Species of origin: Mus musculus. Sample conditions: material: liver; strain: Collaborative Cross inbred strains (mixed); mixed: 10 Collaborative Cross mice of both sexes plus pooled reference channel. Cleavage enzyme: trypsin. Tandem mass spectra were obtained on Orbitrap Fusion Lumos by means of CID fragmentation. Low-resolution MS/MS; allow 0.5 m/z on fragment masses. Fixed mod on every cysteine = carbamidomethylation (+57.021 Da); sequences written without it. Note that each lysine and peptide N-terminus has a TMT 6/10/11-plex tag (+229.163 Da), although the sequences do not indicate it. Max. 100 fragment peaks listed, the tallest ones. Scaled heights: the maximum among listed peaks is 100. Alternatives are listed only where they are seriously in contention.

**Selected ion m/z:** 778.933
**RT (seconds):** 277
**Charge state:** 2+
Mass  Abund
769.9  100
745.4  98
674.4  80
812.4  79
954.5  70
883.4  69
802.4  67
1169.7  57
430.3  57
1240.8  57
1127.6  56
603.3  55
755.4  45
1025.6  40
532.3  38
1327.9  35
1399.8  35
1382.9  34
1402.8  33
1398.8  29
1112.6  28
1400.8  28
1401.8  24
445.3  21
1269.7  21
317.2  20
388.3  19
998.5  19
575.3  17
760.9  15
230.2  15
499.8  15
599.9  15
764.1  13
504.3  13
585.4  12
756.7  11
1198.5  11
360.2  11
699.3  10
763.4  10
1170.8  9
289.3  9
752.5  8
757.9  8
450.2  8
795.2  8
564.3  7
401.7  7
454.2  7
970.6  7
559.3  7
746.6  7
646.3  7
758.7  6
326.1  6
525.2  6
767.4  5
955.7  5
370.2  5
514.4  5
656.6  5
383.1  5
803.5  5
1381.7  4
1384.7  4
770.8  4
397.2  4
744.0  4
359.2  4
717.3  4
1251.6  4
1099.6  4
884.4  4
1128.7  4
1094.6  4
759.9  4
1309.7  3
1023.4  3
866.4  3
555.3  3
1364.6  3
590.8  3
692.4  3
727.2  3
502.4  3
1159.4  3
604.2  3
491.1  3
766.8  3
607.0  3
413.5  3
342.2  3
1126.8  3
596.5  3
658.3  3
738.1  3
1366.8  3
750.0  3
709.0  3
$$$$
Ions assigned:
prec-H2O++: 769.9
b7: 745.4
b6: 674.4
y8: 812.4
y10: 954.5
y9: 883.4
b8: 802.4
y13: 1169.7
y4: 430.3
y14: 1240.8
b11: 1127.6
b5: 603.3
y7: 755.4
y11: 1025.6
b4: 532.3
y12: 1112.6
b3: 445.3
b13: 1269.7
b1: 317.2
b2: 388.3
b10: 998.5
a5: 575.3
a4: 504.3
b5-H2O or y13++: 585.4
b12: 1198.5
a2: 360.2
y13 isotope: 1170.8
a1: 289.3
a10: 970.6
y5: 559.3
a6: 646.3
y10 isotope: 955.7
b2-H2O: 370.2
b4-H2O: 514.4
b8 isotope: 803.5
y3: 359.2
b13-H2O: 1251.6
a11: 1099.6
y9 isotope: 884.4
b11 isotope: 1128.7
y12-H2O: 1094.6
y9-NH3: 866.4
b5 isotope: 604.2
y3-NH3: 342.2
y6: 658.3
Candidate: SAGSAAAGPVEAAIR
Probability: 0.99
Share of listed intensity explained: 71%
Backbone bonds with an ion: 13 of 14
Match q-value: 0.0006
Source protein: BolA-like protein 1 (Bola1, Q9D8S9)
Protein positions: 23-37
Taxon: Mus musculus
Precursor neutral mass: 1555.851 Da
Peptide ends: one end was not made by the enzyme
Residues the ladder does not order: I14-R15